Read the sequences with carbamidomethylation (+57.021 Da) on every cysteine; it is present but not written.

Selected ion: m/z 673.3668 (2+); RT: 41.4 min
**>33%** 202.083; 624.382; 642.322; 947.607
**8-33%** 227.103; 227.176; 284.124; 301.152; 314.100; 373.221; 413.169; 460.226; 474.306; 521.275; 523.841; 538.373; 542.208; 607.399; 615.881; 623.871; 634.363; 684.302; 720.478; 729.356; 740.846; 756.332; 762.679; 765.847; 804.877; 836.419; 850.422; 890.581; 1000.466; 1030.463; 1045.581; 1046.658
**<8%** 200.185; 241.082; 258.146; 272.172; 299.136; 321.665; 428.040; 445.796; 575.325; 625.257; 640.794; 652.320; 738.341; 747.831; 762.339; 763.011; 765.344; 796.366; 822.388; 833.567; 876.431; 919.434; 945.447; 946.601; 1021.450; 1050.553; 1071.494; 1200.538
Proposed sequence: SNVGGLLS[Phospho]PQR[Label:13C(6)]K[Label:2H(4)]
How sure: very high, 99%
Modified residues: phosphorylation on S8, a heavy SILAC label on R11 and a SILAC label on K12 | Calculated mass: 1344.7160 Da | Mass error: +2.3 ppm | Share of listed intensity explained: 47% | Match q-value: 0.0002 | Order not shown by the fragments: S1-N2, G4-S8, P9-K12
Fragment assignments: 624.382 [prec-H3PO4²⁺] | 202.083 [b2] | 947.607 [y9-H3PO4] | 720.478 [y6-H3PO4] | 523.841 [y10-H3PO4²⁺] | 538.373 [y4] | 890.581 [y8-H3PO4] | 474.306 [y9-H3PO4²⁺] | 1046.658 [y10-H3PO4] | 1045.581 [y9] | 607.399 [y5-H3PO4] | 301.152 [b3] | 284.124 [b3-NH3] | 227.176 [internal-LL] | 445.796 [y8-H3PO4²⁺] | 833.567 [y7-H3PO4]

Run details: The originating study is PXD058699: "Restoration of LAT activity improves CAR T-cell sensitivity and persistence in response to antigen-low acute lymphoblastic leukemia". Derived from Homo sapiens. Experimental condition: strain: Jurkat (CD22BBz CAR clone) co-incubated with NALM6; material: cells; time: 15 min co-incubation; extract: phosphopeptides (TiO2 and Fe-NTA enrichment); fraction: high pH fraction 6. The peptides result from digestion with trypsin. Mass spectrometer: Q Exactive HF-X. Fragmentation method: HCD.